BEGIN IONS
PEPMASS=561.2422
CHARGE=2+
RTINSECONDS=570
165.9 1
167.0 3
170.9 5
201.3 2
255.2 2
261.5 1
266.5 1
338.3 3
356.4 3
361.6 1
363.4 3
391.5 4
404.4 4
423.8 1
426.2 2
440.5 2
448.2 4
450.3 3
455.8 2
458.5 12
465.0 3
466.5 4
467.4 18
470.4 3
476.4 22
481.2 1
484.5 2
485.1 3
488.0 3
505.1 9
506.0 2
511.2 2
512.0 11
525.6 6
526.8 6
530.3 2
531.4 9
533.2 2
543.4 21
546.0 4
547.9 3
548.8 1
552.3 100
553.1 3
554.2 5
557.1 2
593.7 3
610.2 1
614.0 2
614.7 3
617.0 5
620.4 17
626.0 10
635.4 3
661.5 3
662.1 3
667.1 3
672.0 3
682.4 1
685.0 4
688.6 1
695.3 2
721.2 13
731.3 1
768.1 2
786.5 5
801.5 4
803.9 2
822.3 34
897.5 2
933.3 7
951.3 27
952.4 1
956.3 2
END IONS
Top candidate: AVETTDTTHM[+15.9949]
P(correct): 99%
Theoretical neutral mass: 1120.4707 Da
Explained intensity: 53%
Backbone bonds with an ion: 5 of 9
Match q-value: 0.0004
Protein: Clostridial hydrophobic W (FXB42_07820, A0A5D0WNU2)
Residues: 900-909
Specificity: one end was not made by the enzyme
Residues the ladder does not order: A1-V2, T7-M10
Matched peaks: 505.1 y(4); 620.4 y(5); 721.2 y(6); 822.3 y(7); 951.3 y(8); 476.4 y(8)^2; 933.3 y(8)-H2O; 467.4 y(8)-H2O^2; 552.3 parent-H2O^2; 506.0 y(4) M+1; 952.4 y(8) M+1

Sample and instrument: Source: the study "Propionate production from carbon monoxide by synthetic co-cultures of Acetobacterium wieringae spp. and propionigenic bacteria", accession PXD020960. The study covers Acetobacterium wieringae and Anaerotignum neopropionicum DSM 3847. Sample conditions: strain: Acetobacterium wieringae strain JM + Anaerotignum neopropionicum DSM 3847; material: cell pellet; treatment: carbon monoxide with 20 mM acetate; medium: basal medium with 1 mM formate, 0.1 g/L yeast extract, 20 mM acetate, CO/N2/CO2 (50:30:20) headspace; time: day 15; extract: SDS lysate, in-gel trypsin digest; fraction: gel slice 1. Enzyme: trypsin. Precursors were fragmented using CID; instrument: LTQ Orbitrap. Fragment tolerance: 0.5 m/z.